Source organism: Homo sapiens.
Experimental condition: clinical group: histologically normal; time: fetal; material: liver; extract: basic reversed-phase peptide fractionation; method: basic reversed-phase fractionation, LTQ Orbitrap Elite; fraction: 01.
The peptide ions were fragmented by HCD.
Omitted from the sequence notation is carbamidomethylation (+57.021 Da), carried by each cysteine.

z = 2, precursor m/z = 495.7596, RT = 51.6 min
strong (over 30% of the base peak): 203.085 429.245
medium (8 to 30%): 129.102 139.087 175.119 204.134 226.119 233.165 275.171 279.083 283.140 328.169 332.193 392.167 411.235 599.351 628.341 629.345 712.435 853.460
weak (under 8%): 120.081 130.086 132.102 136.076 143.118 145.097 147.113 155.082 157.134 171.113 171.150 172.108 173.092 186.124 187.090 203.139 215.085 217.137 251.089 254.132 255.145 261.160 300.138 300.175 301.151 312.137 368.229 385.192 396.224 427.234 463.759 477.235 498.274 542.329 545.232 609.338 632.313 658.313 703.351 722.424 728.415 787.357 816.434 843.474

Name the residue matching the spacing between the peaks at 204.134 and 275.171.
The two peaks differ by 71.037; this matches alanine (A), residue mass 71.037.

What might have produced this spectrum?
M[+15.9949]MIGLPGAGK [0.95]; alternatively MM[+15.9949]IGLPGAGK [0.05]

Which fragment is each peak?
147.113 is y1; 204.134 is y2; 275.171 is y3; 332.193 is y4; 429.245 is y5; 542.329 is y6; 599.351 is y7; 712.435 is y8; 843.474 is y9; 279.083 is b2; 392.167 is b3; 129.102 is y1-H2O; 130.086 is y1-NH3; 186.124 is y2-H2O; 215.085 is b2-CH4SO; 328.169 is b3-CH4SO; 385.192 is b4-CH4SO; 498.274 is b5-CH4SO; 251.089 is a2; 463.759 is prec-CH4SO^2+; 143.118 is internal IG-CO; 155.082 is internal PG; 171.113 is internal IG; 226.119 is internal PGA; 283.140 is internal PGAG

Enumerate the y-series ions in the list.
y1, y2, y3, y4, y5, y6, y7, y8 and y9.

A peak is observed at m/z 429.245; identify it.
The ion y5 gives the peak at m/z 429.245; it corresponds to the last 5 residues (PGAGK), charge 1+.